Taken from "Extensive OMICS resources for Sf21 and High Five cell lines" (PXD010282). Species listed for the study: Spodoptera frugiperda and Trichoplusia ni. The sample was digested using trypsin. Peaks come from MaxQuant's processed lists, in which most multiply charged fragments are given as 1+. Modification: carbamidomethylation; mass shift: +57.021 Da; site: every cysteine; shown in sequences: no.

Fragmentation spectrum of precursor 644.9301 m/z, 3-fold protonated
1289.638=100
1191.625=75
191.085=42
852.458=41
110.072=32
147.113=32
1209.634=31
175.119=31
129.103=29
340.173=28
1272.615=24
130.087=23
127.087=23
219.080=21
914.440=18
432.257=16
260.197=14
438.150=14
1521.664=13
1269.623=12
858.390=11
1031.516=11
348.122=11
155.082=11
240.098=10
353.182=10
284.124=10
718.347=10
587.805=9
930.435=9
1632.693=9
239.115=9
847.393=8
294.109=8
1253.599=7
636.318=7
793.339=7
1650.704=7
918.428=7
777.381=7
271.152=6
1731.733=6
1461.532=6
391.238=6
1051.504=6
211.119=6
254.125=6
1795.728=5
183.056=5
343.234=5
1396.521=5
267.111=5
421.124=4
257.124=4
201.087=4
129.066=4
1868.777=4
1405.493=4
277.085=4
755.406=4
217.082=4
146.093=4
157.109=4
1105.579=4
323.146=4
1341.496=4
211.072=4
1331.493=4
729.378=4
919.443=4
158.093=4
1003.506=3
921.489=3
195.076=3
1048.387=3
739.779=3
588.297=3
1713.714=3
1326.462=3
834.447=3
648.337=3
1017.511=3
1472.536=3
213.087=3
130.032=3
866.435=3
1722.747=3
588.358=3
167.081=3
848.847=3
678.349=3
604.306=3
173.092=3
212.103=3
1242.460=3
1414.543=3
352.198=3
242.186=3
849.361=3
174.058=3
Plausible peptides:
1. M[Oxidation]AEM[Oxidation]EEEHHEQEMLK (0.99)
PTMs: oxidation on M1 and oxidation on M4
Theoretical neutral mass: 1931.7699 Da
Mass error: -0.8 ppm
Order not fixed by the main ion series: M1-A2, M4-E7, Q11-E12
Explained peaks: 110.072 -> H immonium, 129.103 -> y(1)-18, 130.087 -> y(1)-17, 147.113 -> y(1), 155.082 -> b(2)-64, 191.085 -> a(2), 219.080 -> b(2), 242.186 -> y(2)-18, 260.197 -> y(2), 284.124 -> b(3)-64, 348.122 -> b(3), 391.238 -> y(3), 648.337 -> y(5), 777.381 -> y(6), 793.339 -> y(12)^2+, 848.847 -> y(13)-18^2+, 914.440 -> y(7), 1051.504 -> y(8), 1521.664 -> y(12)-64, 1650.704 -> y(13)-64